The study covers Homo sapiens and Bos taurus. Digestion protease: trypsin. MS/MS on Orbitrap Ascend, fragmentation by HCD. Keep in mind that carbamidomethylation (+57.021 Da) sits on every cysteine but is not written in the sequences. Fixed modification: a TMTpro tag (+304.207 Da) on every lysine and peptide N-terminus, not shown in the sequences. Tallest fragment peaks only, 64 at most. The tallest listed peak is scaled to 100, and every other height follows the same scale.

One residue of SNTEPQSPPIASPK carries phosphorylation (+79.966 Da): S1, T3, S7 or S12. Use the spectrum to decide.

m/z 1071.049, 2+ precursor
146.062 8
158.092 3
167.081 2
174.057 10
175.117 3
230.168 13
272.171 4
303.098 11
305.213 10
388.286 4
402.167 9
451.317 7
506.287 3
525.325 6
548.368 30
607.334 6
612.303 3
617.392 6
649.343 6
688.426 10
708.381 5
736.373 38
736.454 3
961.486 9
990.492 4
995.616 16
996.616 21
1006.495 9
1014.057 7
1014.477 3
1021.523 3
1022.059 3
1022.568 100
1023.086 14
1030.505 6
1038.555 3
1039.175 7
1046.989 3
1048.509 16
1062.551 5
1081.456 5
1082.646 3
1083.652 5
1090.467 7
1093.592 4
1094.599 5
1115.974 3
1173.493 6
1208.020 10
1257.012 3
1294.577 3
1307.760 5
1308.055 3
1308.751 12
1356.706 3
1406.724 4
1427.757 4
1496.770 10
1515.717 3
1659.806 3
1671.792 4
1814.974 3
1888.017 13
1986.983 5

The modified site is S12, giving SNTEPQSPPIAS(ph)PK. b7+ at 1048.509 and y7+ at 1093.592 can be explained by S12 but not by S7. Localization to S12 is in line with b4+ at 736.373, b6+ at 961.486 and b7+ at 1048.509; localization to T3 is not. Evidence: b4+ at 736.373, b6+ at 961.486 and b7+ at 1048.509. Fits S12. Does not fit S1.

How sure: very strong
Annotated peaks:
y1+	451.317
y2+	548.368
y7+	1093.592
b2+	506.287
b3+	607.334
b4+	736.373
b6+	961.486
b7+	1048.509
y3-H3PO4+	617.392
y4-H3PO4+	688.426
y7-H3PO4+	995.616
y8-H3PO4+	1082.646
y10-H3PO4+	1307.760
b7-H2O+	1030.505
a4+	708.381
prec-H3PO4++	1022.059
prec-NH3++	1062.551
whole tag	305.213
y7+ isotope	1094.599